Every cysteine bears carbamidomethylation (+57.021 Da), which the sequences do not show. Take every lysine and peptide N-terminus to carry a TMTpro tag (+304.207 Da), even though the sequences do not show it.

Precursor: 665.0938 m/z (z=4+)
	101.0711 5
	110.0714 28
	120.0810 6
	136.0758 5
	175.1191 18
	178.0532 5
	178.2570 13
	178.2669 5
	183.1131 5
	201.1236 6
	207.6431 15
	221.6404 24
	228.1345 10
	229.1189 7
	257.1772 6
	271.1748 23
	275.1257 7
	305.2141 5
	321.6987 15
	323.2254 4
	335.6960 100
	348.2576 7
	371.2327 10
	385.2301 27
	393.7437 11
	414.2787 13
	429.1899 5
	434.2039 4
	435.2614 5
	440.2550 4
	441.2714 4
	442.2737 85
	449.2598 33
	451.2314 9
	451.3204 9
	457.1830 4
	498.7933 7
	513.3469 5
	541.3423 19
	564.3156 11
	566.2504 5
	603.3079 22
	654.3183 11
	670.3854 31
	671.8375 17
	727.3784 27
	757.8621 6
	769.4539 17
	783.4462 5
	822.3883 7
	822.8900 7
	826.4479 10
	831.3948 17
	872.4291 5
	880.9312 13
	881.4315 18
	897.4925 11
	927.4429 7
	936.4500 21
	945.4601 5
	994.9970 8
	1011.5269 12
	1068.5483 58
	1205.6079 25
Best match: HVEVQVFGDHHGNAVYLFER (confidence 99%)
Elemental formula: C115[13C]7H178N32[15N]2O33 | Monoisotopic mass: 2656.3471 Da | Precursor mass error: -0.4 ppm | Cleavages seen: 17 of 19 | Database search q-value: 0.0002 | From protein: Methylcrotonoyl-CoA carboxylase subunit alpha, mitochondrial (Mccc1, Q99MR8) | Position in protein: 251-270 | Neutral mass: 2656.346 Da
Peak assignments: 101.0711: Imm-Q; 110.0714: Imm-H; 120.0810: Imm-F; 136.0758: Imm-Y; 175.1191: y1; 201.1236: int VE-CO; 221.6404: b1 2+; 228.1345: int VQ; 229.1189: int VE; 271.1748: b2 2+; 275.1257: int HH; 305.2141: cleaved tag; 335.6960: b3 2+; 385.2301: b4 2+; 414.2787: a1; 434.2039: y3-NH3; 440.2550: b5-H2O 2+; 442.2737: b1; 449.2598: b5 2+; 451.2314: y3; 457.1830: int FGDH; 498.7933: b6 2+; 513.3469: a2; 541.3423: b2; 564.3156: y4; 603.3079: y10 2+; 670.3854: b3; 671.8375: y11 2+; 727.3784: y5; 757.8621: y13 2+; 769.4539: b4; 822.3883: y14-H2O 2+; 822.8900: y14-NH3 2+; 826.4479: y6; 831.3948: y14 2+; 872.4291: b13-NH3 2+; 897.4925: y7; 936.4500: y16-NH3 2+; 1011.5269: y8; 1068.5483: y9; 1205.6079: y10

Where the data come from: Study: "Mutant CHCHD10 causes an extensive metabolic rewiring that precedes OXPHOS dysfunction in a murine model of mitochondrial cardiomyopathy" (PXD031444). The sample was sourced from Mus musculus. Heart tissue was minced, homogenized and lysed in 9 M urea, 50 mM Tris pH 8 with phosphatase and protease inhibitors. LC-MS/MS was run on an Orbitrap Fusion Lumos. Conditions of this sample: material: heart. The peptides result from digestion with trypsin. Acquisition: HCD on Orbitrap Fusion Lumos.